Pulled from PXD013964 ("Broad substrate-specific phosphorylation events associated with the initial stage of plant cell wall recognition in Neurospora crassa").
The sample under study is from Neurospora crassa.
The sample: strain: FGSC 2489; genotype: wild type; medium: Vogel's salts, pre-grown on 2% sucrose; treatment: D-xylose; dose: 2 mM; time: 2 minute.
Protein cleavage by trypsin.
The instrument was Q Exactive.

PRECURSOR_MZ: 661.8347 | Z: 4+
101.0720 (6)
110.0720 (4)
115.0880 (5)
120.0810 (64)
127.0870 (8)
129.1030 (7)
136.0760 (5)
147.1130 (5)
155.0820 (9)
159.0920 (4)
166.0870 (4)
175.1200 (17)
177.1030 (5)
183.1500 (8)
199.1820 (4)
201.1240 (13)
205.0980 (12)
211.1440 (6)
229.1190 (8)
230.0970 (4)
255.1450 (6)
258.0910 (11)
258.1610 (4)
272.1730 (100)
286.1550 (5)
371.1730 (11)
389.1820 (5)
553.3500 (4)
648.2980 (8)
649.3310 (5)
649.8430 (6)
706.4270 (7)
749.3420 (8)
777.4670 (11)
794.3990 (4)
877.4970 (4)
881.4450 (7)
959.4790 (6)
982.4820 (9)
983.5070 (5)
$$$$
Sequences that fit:
#1 VWKDHFVASLNPGFSPLTSSSDPR, strong
Mods: none
Formula: C120H178N32O36
Monoisotopic mass: 2643.3082 Da
Intensity explained: 71%
Bonds covered: 8 of 23
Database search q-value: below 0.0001
Species: Neurospora crassa
Order not fixed by the main ion series: V1-W2, K3-A8, S9-N11, P12-S15, P16-L17, S19-D22
Ions assigned:
272.1730,y2
120.0810,immonium F
175.1200,y1
201.1240,internal-SL
205.0980,internal-GF
155.0820,internal-PG
648.2980,y6
183.1500,internal-PL-CO
127.0870,internal-PG-CO
749.3420,y7
959.4790,y9
211.1440,internal-PL
255.1450,y2-NH3
177.1030,internal-GF-CO
649.3310,b11²⁺
389.1820,internal-PGFS
286.1550,b2
983.5070,b8
110.0720,immonium H
258.1610,a2
159.0920,immonium W